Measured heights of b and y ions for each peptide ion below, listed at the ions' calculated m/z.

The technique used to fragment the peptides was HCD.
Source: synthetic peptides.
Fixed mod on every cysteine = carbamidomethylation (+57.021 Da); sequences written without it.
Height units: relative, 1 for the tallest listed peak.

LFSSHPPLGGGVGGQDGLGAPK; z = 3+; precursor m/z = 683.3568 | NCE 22
147.113=0.05 "y1"
244.166=0.34 "y2"
261.160=0.19 "b2"
315.203=0.07 "y3"
348.192=0.02 "b3"
372.224=0.11 "y4"
393.211=0.07 "y8(2+)"
421.722=0.06 "y9(2+)"
450.233=0.33 "y10(2+)"
497.261=0.02 "b10(2+)"
499.767=0.12 "y11(2+)"
525.772=0.20 "b11(2+)"
528.278=0.04 "y12(2+)"
542.330=0.09 "y6"
556.788=0.04 "y13(2+)"
572.283=0.07 "b5"
575.306=0.35 "b12(2+)"
585.299=0.05 "y14(2+)"
603.817=0.13 "b13(2+)"
632.328=0.06 "b14(2+)"
657.357=0.24 "y7"
669.336=0.03 "b6"
696.357=0.08 "b15(2+)"
738.894=0.11 "y17(2+)"
753.870=0.05 "b16(2+)"
782.381=0.03 "b17(2+)"
785.415=0.11 "y8"
838.923=0.04 "b18(2+)"
842.437=0.25 "y9"
850.939=0.05 "y19(2+)"
867.434=0.06 "b19(2+)"
879.472=0.08 "b8"
894.455=0.58 "y20(2+)"
899.458=1.00 "y10"
902.952=0.11 "b20(2+)"
936.494=0.07 "b9"
967.990=0.09 "y21(2+)"
993.515=0.06 "b10"
998.527=0.03 "y11"
1050.537=0.37 "b11"
1149.605=0.20 "b12"
1206.627=0.04 "b13"

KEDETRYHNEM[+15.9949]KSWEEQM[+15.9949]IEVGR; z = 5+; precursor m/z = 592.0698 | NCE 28
175.119=0.16 "y1"
232.140=0.18 "y2"
287.171=0.05 "y5(2+)"
331.209=0.58 "y3"
360.689=0.06 "y6(2+)"
434.862=0.04 "b10(3+)"
460.251=1.00 "y4"
502.214=0.03 "b4"
530.246=0.07 "b8(2+)"
573.336=0.58 "y5"
651.789=0.04 "b10(2+)"
660.623=0.05 "b15(3+)"
703.637=0.19 "b16(3+)"
720.371=0.13 "y6"
725.307=0.07 "b11(2+)"
746.324=0.26 "b17(3+)"
789.354=0.10 "b12(2+)"
795.335=0.14 "b18(3+)"

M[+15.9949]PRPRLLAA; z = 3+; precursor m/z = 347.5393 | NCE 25
161.092=0.09 "y2"
327.679=0.11 "b5(2+)"
384.221=0.16 "b6(2+)"
398.761=0.01 "y7(2+)"
440.763=0.79 "b7(2+)"
447.288=0.26 "y8(2+)"
476.281=1.00 "b8(2+)"
640.414=0.02 "y6"
880.519=0.01 "b7"